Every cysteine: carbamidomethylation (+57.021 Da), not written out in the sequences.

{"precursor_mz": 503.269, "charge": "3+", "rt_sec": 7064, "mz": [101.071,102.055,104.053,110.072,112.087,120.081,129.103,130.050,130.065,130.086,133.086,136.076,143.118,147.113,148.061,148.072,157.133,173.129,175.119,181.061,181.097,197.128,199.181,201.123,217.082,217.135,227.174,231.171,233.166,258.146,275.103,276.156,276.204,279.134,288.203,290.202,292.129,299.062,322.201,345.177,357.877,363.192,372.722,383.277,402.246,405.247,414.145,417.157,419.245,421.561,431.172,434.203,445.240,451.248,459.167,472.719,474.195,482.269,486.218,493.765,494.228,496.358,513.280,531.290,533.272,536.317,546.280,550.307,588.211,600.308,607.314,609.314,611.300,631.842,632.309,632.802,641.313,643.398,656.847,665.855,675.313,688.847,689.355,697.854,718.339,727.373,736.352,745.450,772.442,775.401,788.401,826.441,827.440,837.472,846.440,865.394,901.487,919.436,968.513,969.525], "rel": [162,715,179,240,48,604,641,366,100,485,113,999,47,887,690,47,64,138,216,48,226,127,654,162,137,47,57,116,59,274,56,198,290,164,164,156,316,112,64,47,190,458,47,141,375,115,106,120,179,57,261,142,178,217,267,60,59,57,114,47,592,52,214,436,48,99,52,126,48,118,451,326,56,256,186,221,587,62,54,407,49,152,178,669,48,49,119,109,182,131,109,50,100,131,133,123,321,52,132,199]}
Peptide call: LIRLM[+15.9949]EEIMSEK (99%)
Calculated monoisotopic mass: 1506.7786 Da
Intensity explained: 47%
From protein: Probable ATP-dependent RNA helicase DDX5 (DDX5, P17844)
Protein positions: 329-340
Taxon: Homo sapiens
Measured neutral mass: 1506.785 Da
Peak labels: {"147.113": "y1", "276.156": "y2", "363.192": "y3", "494.228": "y4", "607.314": "y5", "736.352": "y6", "865.394": "y7", "641.313": "y10 2+", "697.854": "y11 2+", "227.174": "b2", "383.277": "b3", "496.358": "b4", "643.398": "b5", "322.201": "b5 2+", "772.442": "b6", "901.487": "b7", "451.248": "b7 2+", "129.103": "y1-H2O", "130.086": "y1-NH3", "258.146": "y2-H2O", "345.177": "y3-H2O", "718.339": "y6-H2O", "609.314": "y10-CH4SO 2+", "632.309": "y10-H2O 2+", "632.802": "y10-NH3 2+", "665.855": "y11-CH4SO 2+", "688.847": "y11-H2O 2+", "199.181": "a2", "102.055": "E immonium", "104.053": "M immonium", "112.087": "R-NH3 immonium", "689.355": "y11-H2O 2+ iso1"}

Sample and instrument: Organism(s): Homo sapiens. Recorded for this sample: method: Q Exactive, LC-MS/MS. Digested with trypsin. Note that fragmentation was by HCD.